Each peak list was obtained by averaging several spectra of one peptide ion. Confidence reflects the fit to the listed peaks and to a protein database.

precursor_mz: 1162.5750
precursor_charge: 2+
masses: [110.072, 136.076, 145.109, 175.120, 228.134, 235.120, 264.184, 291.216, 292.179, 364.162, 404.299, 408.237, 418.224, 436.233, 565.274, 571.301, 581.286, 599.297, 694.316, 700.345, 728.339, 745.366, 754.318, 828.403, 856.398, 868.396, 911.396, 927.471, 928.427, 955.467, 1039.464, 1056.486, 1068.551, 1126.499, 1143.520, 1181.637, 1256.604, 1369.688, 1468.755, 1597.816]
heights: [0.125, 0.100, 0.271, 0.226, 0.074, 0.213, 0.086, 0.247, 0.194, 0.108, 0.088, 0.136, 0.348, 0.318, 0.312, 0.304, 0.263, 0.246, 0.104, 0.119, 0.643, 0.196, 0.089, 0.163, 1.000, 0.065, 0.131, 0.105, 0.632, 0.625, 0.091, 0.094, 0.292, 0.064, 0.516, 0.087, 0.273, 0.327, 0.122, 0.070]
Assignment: [iTRAQ4plex]-FGSYEQVLISQPHEFNER (0.99)
Calculated mass: 2323.1355 Da | Bonds covered: 13 of 17
Marked peaks: 175.120 = y1, 565.274 = y4, 694.316 = y5, 928.427 = y7, 1056.486 = y8, 1143.520 = y9, 1256.604 = y10, 1369.688 = y11, 1468.755 = y12, 292.179 = b1, 436.233 = b3, 599.297 = b4, 728.339 = b5, 856.398 = b6, 955.467 = b7, 1068.551 = b8, 1181.637 = b9, 911.396 = y7-NH3, 1039.464 = y8-NH3, 1126.499 = y9-NH3, 418.224 = b3-H2O, 581.286 = b4-H2O, 264.184 = a1, 408.237 = a3, 571.301 = a4, 700.345 = a5, 828.403 = a6, 927.471 = a7, 228.134 = int(QV), 235.120 = int(PH), 364.162 = int(PHE), 754.318 = int(PHEFNE), 110.072 = immonium H, 136.076 = immonium Y, 145.109 = intact tag

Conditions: Source species: Plasmodium falciparum. Which fragmentation method? HCD.